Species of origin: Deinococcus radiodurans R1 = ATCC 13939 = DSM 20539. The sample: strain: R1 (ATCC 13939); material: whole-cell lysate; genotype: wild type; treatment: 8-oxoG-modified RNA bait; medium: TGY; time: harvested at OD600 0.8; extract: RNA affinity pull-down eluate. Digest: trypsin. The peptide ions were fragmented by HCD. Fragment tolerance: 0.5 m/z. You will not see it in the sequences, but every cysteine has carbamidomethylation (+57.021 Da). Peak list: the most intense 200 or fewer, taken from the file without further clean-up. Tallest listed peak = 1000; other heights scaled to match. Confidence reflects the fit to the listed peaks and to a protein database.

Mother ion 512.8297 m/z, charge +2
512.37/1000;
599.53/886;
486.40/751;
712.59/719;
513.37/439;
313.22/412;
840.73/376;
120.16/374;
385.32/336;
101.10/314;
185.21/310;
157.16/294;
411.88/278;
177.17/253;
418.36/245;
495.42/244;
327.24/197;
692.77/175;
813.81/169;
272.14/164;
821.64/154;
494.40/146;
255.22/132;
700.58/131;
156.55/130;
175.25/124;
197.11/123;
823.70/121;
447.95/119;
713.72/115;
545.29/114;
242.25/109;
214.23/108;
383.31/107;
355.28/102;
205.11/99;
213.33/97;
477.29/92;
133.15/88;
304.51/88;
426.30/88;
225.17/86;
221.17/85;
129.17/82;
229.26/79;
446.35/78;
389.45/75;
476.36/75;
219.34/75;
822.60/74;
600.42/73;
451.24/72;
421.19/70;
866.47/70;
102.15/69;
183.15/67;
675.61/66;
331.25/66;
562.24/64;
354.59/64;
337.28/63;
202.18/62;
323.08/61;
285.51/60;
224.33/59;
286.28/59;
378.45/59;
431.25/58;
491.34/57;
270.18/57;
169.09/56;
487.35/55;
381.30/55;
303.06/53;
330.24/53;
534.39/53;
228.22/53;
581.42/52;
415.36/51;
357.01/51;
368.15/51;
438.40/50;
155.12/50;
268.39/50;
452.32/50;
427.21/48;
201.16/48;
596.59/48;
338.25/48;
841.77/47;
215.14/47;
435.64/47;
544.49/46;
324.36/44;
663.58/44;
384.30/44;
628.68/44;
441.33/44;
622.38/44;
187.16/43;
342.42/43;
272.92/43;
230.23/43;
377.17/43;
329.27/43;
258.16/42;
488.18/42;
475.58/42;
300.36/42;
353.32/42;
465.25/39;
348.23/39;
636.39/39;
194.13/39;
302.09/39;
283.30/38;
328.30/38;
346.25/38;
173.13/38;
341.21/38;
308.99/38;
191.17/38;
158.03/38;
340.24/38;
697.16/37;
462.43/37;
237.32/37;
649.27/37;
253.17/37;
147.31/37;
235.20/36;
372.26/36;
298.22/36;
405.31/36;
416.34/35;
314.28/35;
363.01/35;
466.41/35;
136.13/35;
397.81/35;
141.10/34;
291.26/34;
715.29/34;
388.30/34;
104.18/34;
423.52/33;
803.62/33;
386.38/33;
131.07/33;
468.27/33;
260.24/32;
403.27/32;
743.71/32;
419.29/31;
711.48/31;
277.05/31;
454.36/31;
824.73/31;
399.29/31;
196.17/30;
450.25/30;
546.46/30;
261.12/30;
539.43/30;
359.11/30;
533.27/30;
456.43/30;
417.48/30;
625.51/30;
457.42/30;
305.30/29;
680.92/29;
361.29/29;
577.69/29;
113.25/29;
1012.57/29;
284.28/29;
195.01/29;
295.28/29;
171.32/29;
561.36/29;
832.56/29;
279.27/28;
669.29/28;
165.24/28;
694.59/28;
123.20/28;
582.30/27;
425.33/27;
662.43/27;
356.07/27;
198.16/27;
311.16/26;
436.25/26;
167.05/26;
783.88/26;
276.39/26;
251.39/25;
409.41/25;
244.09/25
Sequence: ALQLLTLPR, 99%
Modified residues: none
Calculated mass: 1023.6441 Da
Intensity explained: 30%
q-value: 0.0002
From protein: DNA topoisomerase 1 (topA, Q9RUL0)
Observed mass: 1023.645 Da
Residues the ladder does not order: A1-L2
Assigned peaks:
175.25: y1
272.14: y2
385.32: y3
486.40: y4
599.53: y5
712.59: y6
840.73: y7
185.21: b2
313.22: b3
426.30: b4
539.43: b5
255.22: y2-NH3
581.42: y5-H2O
694.59: y6-H2O
295.28: b3-H2O
832.56: b8-H2O
157.16: y1-H2O or a2
386.38: y3 13C
487.35: y4 13C
600.42: y5 13C
713.72: y6 13C
841.77: y7 13C